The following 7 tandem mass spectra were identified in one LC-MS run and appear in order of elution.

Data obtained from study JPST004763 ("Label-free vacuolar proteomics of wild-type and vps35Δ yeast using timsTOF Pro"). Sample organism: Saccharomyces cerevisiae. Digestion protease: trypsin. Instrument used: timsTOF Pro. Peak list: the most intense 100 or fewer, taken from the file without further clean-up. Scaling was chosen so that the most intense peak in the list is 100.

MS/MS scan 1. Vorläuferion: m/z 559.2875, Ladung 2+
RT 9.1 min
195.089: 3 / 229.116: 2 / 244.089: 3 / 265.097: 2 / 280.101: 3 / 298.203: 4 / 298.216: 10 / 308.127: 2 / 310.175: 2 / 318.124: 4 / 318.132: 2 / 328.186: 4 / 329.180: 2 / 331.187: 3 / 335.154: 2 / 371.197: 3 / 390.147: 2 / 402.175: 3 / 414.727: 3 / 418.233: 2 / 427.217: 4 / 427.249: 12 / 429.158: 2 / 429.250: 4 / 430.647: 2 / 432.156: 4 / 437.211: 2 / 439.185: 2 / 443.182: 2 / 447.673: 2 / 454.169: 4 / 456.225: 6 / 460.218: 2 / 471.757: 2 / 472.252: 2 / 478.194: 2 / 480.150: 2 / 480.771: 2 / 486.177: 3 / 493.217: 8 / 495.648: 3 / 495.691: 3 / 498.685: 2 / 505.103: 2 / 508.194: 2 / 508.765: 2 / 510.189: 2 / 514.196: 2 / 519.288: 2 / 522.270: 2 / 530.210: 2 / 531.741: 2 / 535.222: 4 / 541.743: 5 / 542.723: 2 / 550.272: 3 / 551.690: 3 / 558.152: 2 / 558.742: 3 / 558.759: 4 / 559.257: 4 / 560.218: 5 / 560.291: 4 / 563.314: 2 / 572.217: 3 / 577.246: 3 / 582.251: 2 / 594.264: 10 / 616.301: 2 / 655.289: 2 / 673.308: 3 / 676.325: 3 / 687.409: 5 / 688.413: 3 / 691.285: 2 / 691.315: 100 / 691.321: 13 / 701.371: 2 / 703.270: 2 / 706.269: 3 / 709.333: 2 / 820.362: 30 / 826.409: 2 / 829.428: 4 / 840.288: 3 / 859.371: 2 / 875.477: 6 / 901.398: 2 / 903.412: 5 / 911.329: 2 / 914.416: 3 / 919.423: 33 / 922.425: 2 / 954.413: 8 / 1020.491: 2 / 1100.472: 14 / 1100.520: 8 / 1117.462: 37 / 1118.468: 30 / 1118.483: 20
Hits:
#1 VVVEPTGTC(cam)R | 0.99
Chemical formula: C46H80N14O16S
Monoisotopic mass: 1116.5597 Da
Matched intensity: 26%
Bonds covered: 6 of 9
Taxon: Saccharomyces cerevisiae
Assignments:
298.216: b3
310.175: internal-VVE-H2O
318.124: y2-NH3
328.186: internal-VVE
335.154: y2
402.175: y7-NH3²⁺
427.217: internal-VEPT
427.249: b4
460.218: y8²⁺
493.217: y4
550.272: parent-H2O²⁺
577.246: y5-NH3
594.264: y5
673.308: y6-H2O
691.321: y6
820.362: y7
919.423: y8

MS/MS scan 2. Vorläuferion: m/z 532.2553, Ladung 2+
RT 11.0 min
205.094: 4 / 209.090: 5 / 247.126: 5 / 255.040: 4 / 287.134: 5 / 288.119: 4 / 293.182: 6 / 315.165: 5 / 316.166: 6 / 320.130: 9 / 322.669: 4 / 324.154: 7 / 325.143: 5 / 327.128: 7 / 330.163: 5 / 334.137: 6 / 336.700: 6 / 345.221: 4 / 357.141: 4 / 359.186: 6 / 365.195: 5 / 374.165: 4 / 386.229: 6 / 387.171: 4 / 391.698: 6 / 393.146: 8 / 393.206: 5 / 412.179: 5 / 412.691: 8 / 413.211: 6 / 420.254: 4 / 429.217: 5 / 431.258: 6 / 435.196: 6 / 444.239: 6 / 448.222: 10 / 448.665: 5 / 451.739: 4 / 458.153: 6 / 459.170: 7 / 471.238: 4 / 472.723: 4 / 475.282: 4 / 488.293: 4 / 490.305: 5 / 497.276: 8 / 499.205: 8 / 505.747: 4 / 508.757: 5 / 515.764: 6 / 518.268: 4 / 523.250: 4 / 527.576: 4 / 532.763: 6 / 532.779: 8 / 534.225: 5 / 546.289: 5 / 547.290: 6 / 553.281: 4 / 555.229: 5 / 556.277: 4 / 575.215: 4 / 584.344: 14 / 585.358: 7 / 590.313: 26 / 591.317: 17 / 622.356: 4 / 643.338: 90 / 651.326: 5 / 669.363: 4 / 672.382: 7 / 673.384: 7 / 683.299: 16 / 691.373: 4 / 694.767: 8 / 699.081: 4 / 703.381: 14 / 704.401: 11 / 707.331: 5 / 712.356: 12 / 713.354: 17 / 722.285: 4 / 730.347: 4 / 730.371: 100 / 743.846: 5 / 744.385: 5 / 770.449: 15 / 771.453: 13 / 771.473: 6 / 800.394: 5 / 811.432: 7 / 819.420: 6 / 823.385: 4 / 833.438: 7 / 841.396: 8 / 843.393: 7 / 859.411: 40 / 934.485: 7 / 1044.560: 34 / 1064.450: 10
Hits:
#1 GFESPDNGLK | 0.99
Chemical formula: C46H70N12O17
Monoisotopic mass: 1062.4982 Da
Matched intensity: 34%
Bonds covered: 5 of 9
Taxon: Saccharomyces cerevisiae
Assignments:
205.094: b2
327.128: internal-PDN
334.137: b3
431.258: y4
523.250: parent-H2O²⁺
546.289: y5
643.338: y6
712.356: y7-H2O
713.354: y7-NH3
730.371: y7
841.396: y8-H2O
859.411: y8

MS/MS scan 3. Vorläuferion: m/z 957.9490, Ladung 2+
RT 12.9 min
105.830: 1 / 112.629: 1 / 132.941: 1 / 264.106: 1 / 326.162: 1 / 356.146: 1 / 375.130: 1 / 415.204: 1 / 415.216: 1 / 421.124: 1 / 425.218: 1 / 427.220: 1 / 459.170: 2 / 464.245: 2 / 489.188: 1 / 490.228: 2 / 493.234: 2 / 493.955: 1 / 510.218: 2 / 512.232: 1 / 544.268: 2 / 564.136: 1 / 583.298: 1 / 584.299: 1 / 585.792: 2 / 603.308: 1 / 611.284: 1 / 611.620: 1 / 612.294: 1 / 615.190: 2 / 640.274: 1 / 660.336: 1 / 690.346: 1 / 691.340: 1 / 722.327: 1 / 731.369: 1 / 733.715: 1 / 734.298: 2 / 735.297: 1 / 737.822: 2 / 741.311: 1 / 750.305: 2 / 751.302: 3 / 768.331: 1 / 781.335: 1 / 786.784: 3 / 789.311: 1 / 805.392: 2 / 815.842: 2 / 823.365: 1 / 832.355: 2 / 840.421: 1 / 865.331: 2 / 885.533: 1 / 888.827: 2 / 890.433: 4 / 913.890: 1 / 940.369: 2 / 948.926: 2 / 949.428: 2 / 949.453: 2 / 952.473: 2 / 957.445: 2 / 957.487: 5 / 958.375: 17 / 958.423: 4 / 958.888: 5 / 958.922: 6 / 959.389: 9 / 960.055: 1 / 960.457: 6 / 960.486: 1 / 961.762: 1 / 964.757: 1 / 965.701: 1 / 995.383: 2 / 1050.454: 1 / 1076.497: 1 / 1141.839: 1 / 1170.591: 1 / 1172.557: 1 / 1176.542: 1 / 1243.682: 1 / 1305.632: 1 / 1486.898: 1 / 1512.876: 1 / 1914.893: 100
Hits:
#1 VPNNWQTGEQASLEEGR | 0.90
Chemical formula: C80H123N25O30
Monoisotopic mass: 1913.8868 Da
Matched intensity: 46%
Bonds covered: 6 of 16
Taxon: Saccharomyces cerevisiae
Assignments:
425.218: b4
490.228: y4
583.298: a5
603.308: y5
611.284: b5
690.346: y6
722.327: b6-NH3
823.365: b7-NH3
948.926: parent-H2O²⁺
949.428: parent-H2O²⁺ M+1
949.453: parent-NH3²⁺
1176.542: y11
1914.893: parent

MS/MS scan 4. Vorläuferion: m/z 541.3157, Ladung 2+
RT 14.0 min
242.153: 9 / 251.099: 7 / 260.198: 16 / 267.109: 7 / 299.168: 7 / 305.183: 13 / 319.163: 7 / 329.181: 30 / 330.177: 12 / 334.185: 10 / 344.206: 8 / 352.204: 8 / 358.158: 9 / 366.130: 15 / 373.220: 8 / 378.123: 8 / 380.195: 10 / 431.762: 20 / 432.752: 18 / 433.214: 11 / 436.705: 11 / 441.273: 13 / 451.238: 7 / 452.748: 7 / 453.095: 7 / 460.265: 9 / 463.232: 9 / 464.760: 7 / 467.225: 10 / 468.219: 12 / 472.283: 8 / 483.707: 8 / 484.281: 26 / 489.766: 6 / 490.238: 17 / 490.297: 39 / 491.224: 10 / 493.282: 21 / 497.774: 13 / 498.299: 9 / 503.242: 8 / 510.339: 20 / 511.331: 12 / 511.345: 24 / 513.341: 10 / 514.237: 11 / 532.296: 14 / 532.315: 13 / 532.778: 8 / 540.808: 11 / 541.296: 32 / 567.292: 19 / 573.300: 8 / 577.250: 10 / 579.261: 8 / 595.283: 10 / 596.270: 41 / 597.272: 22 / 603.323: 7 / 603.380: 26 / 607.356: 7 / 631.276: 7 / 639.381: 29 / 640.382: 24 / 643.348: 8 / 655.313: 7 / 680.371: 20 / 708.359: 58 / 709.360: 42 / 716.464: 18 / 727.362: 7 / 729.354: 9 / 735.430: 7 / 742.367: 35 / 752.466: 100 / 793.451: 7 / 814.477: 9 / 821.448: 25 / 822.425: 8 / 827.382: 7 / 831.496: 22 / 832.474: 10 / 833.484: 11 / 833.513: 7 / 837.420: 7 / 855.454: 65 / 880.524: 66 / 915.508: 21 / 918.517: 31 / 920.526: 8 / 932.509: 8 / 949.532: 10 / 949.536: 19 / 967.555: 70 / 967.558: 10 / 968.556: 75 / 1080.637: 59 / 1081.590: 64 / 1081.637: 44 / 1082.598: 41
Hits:
#1 ILLDETHLK | 0.90
Chemical formula: C49H84N12O15
Monoisotopic mass: 1080.6179 Da
Matched intensity: 12%
Bonds covered: 5 of 8
Taxon: Saccharomyces cerevisiae
Assignments:
260.198: y2
498.299: y4
532.315: parent-H2O²⁺
742.367: y6
822.425: b7
855.454: y7
968.556: y8

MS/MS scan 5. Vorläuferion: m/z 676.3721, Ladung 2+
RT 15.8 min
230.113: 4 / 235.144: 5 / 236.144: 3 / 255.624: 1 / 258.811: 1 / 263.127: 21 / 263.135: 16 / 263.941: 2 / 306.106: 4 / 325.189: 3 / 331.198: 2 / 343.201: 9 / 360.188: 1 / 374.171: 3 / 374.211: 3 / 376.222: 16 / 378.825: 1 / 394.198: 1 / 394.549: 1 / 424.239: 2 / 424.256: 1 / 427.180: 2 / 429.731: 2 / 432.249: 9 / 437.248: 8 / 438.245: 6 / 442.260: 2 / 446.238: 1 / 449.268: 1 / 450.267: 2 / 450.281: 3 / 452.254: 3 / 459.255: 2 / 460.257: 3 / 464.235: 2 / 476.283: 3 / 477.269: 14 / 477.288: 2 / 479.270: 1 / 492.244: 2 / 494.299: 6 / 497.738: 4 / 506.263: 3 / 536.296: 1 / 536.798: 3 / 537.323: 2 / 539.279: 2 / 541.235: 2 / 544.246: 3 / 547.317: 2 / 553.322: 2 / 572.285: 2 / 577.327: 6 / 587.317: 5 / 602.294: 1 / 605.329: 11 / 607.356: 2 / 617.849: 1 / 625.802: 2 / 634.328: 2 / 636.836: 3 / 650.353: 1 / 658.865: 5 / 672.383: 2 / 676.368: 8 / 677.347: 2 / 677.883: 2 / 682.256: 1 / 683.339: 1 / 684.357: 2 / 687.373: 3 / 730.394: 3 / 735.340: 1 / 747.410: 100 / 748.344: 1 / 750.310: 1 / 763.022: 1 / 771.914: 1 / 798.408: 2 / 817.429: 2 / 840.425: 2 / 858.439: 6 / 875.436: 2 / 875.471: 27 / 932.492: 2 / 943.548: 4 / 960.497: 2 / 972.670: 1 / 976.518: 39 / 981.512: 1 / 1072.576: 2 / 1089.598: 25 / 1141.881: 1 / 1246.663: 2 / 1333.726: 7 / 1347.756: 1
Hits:
#1 YVLTQPNVYVR | 0.99
Chemical formula: C63H98N16O17
Monoisotopic mass: 1350.7296 Da
Matched intensity: 63%
Bonds covered: 6 of 10
Taxon: Saccharomyces cerevisiae
Assignments:
230.113: internal-TQ
235.144: a2
263.135: b2
374.211: y6²⁺
376.222: b3
429.731: y7-NH3²⁺
437.248: y3
438.245: y7²⁺
459.255: b4-H2O
477.269: b4
536.296: y9-H2O²⁺
536.798: y9-NH3²⁺
587.317: b5-H2O
605.329: b5
650.353: y5
676.368: parent²⁺
684.357: b6-H2O
730.394: y6-NH3
747.410: y6
798.408: b7-H2O
858.439: y7-NH3
875.471: y7
976.518: y8
1072.576: y9-NH3
1089.598: y9

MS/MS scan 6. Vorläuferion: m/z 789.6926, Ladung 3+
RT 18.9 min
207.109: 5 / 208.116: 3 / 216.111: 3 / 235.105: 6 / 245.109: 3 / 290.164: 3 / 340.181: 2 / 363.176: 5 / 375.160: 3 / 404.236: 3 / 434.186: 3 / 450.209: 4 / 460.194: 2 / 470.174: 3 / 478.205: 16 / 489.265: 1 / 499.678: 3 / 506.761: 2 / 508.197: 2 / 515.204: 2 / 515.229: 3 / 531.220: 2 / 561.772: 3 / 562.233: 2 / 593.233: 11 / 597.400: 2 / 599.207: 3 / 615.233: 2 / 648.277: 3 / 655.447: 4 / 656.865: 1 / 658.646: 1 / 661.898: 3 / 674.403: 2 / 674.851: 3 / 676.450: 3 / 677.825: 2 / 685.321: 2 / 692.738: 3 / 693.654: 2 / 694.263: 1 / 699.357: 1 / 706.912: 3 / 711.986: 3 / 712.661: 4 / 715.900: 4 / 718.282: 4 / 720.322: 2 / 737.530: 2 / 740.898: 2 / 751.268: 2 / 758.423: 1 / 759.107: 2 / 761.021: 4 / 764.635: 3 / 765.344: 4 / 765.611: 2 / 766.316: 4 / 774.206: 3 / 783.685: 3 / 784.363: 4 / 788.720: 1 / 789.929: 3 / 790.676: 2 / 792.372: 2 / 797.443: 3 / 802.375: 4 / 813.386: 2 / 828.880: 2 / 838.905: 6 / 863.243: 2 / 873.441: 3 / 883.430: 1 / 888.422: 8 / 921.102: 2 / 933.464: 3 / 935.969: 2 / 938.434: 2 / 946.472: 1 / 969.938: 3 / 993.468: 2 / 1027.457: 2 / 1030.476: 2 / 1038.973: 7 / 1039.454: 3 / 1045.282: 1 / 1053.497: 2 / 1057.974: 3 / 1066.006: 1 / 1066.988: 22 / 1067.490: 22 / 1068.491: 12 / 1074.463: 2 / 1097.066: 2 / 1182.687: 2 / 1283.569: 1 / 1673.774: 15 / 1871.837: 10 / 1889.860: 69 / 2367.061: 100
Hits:
#1 SFGWDTAESFTQHDVQELNR | 0.90
Chemical formula: C103H147N29O36
Monoisotopic mass: 2366.0564 Da
Matched intensity: 57%
Bonds covered: 6 of 19
Taxon: Saccharomyces cerevisiae
Assignments:
207.109: a2
235.105: b2
450.209: a4
460.194: b4-H2O
478.205: b4
593.233: b5
685.321: y11-NH3²⁺
758.423: y6
783.685: parent-H2O³⁺
828.880: y14-NH3²⁺
873.441: y7
993.468: y8-NH3
1057.974: y18-H2O²⁺
1066.988: y18²⁺
1067.490: y18²⁺ M+1
1673.774: y14
1871.837: y16-H2O
1889.860: y16
2367.061: parent

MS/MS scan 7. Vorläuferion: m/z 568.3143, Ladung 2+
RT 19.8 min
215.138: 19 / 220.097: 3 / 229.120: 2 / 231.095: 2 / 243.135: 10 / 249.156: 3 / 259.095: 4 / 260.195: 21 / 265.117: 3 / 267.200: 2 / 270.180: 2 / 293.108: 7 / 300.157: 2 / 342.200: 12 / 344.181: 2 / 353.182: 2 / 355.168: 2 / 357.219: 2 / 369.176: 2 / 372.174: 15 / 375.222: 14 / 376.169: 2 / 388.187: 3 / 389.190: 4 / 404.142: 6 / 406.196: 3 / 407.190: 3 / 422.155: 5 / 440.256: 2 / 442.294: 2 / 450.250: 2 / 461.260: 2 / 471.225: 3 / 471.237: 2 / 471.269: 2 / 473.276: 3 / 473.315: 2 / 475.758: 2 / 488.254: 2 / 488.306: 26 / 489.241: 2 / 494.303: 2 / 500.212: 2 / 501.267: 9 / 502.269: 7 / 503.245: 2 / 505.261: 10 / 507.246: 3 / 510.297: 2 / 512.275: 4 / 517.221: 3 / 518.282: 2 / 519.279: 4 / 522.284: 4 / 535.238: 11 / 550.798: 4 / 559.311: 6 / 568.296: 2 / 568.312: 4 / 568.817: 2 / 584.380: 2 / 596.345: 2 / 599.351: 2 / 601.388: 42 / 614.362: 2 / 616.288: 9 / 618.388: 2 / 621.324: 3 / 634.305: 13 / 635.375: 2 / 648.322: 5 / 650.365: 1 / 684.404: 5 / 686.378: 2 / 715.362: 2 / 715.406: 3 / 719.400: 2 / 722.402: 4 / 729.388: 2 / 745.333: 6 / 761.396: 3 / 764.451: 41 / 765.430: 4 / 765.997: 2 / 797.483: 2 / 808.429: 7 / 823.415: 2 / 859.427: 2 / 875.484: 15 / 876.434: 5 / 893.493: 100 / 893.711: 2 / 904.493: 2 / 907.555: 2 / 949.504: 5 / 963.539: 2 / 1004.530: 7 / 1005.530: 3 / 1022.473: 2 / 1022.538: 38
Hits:
#1 LEEYLLDLK | 0.99
Chemical formula: C53H86N10O17
Monoisotopic mass: 1134.6172 Da
Matched intensity: 67%
Bonds covered: 7 of 8
Taxon: Saccharomyces cerevisiae
Assignments:
215.138: a2
243.135: b2
260.195: y2
342.200: internal-LLD
344.181: a3
372.174: b3
375.222: y3
388.187: internal-EYL-H2O
404.142: internal-EEY-H2O
406.196: internal-EYL
422.155: internal-EEY
488.306: y4
505.261: internal-YLLD
507.246: a4
519.279: internal-EYLL
535.238: b4
559.311: parent-H2O²⁺
568.312: parent²⁺
568.817: parent²⁺ M+1
601.388: y5
648.322: b5
764.451: y6
875.484: y7-H2O
876.434: b7
893.493: y7
1004.530: y8-H2O
1005.530: y8-H2O M+1
1022.538: y8